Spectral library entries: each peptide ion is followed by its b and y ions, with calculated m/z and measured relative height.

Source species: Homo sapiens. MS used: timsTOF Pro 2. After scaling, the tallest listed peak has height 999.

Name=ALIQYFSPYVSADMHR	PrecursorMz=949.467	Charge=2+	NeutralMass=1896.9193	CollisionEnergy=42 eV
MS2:
> Peak: 298.213, Intensity: 212 (b3)
> Peak: 426.271, Intensity: 282 (b4)
> Peak: 443.218, Intensity: 858 (y3)
> Peak: 558.245, Intensity: 101 (y4)
> Peak: 589.334, Intensity: 212 (b5)
> Peak: 629.282, Intensity: 212 (y5)
> Peak: 716.314, Intensity: 474 (y6)
> Peak: 736.403, Intensity: 343 (b6)
> Peak: 815.383, Intensity: 414 (y7)
> Peak: 823.435, Intensity: 131 (b7)
> Peak: 978.446, Intensity: 111 (y8)
> Peak: 1075.499, Intensity: 999 (y9)
> Peak: 1083.551, Intensity: 111 (b9)
> Peak: 1162.531, Intensity: 979 (y10)
> Peak: 1182.619, Intensity: 464 (b10)
> Peak: 1309.599, Intensity: 494 (y11)
> Peak: 1472.663, Intensity: 212 (y12)
> Peak: 1600.721, Intensity: 101 (y13)

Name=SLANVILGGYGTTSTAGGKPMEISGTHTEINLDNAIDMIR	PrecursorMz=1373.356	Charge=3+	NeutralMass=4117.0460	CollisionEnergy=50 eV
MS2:
> Peak: 485.272, Intensity: 275 (b5)
> Peak: 598.356, Intensity: 300 (b6)
> Peak: 832.435, Intensity: 250 (y7)
> Peak: 988.546, Intensity: 999 (b10)
> Peak: 1174.589, Intensity: 325 (y10)
> Peak: 1185.575, Intensity: 599 (y21^2+)
> Peak: 1287.673, Intensity: 599 (y11)
> Peak: 1392.686, Intensity: 874 (y26^2+)

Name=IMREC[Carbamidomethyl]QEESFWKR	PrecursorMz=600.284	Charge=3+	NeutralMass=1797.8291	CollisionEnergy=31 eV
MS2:
> Peak: 474.207, Intensity: 383 (b7^2+)
> Peak: 489.293, Intensity: 698 (y3)
> Peak: 530.276, Intensity: 999 (b4)
> Peak: 636.362, Intensity: 547 (y4)
> Peak: 690.306, Intensity: 410 (b5)
> Peak: 723.394, Intensity: 370 (y5)
> Peak: 818.365, Intensity: 287 (b6)
> Peak: 843.380, Intensity: 602 (y12^2+)
> Peak: 852.436, Intensity: 397 (y6)
> Peak: 981.479, Intensity: 561 (y7)
> Peak: 1163.482, Intensity: 137 (b9)

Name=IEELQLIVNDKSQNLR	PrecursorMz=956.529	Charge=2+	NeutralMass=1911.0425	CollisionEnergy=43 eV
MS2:
> Peak: 372.177, Intensity: 265 (b3)
> Peak: 613.319, Intensity: 449 (b5)
> Peak: 617.337, Intensity: 224 (y5)
> Peak: 726.403, Intensity: 693 (b6)
> Peak: 938.556, Intensity: 204 (b8)
> Peak: 974.501, Intensity: 999 (y8)

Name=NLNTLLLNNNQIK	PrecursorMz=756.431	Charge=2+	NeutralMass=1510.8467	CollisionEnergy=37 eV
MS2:
> Peak: 228.134, Intensity: 790 (b2)
> Peak: 260.197, Intensity: 685 (y2)
> Peak: 342.177, Intensity: 279 (b3)
> Peak: 388.255, Intensity: 488 (y3)
> Peak: 443.225, Intensity: 569 (b4)
> Peak: 502.298, Intensity: 290 (y4)
> Peak: 556.309, Intensity: 779 (b5)
> Peak: 616.341, Intensity: 325 (y5)
> Peak: 669.393, Intensity: 569 (b6)
> Peak: 730.384, Intensity: 999 (y6)
> Peak: 782.477, Intensity: 558 (b7)
> Peak: 843.468, Intensity: 662 (y7)
> Peak: 956.552, Intensity: 314 (y8)
> Peak: 1069.636, Intensity: 558 (y9)
> Peak: 1170.684, Intensity: 755 (y10)
> Peak: 1284.727, Intensity: 116 (y11)
> Peak: 1365.749, Intensity: 174 (b12)

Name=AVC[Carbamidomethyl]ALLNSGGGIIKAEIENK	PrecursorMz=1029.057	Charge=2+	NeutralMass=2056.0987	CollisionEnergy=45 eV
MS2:
> Peak: 261.156, Intensity: 642 (y2)
> Peak: 331.143, Intensity: 185 (b3)
> Peak: 390.198, Intensity: 400 (y3)
> Peak: 402.181, Intensity: 143 (b4)
> Peak: 503.282, Intensity: 642 (y4)
> Peak: 515.265, Intensity: 699 (b5)
> Peak: 628.349, Intensity: 585 (b6)
> Peak: 703.362, Intensity: 143 (y6)
> Peak: 742.392, Intensity: 699 (b7)
> Peak: 886.445, Intensity: 685 (b9)
> Peak: 1000.488, Intensity: 657 (b11)
> Peak: 1113.572, Intensity: 143 (b12)
> Peak: 1228.690, Intensity: 999 (y12)
> Peak: 1315.722, Intensity: 143 (y13)
> Peak: 1429.765, Intensity: 157 (y14)
> Peak: 1542.849, Intensity: 143 (y15)

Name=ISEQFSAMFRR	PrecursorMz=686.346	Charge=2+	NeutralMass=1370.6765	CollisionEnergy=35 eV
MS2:
> Peak: 478.288, Intensity: 999 (y3)
> Peak: 767.398, Intensity: 169 (y6)
> Peak: 914.466, Intensity: 169 (y7)
> Peak: 1042.525, Intensity: 169 (y8)
> Peak: 1197.572, Intensity: 643 (b10)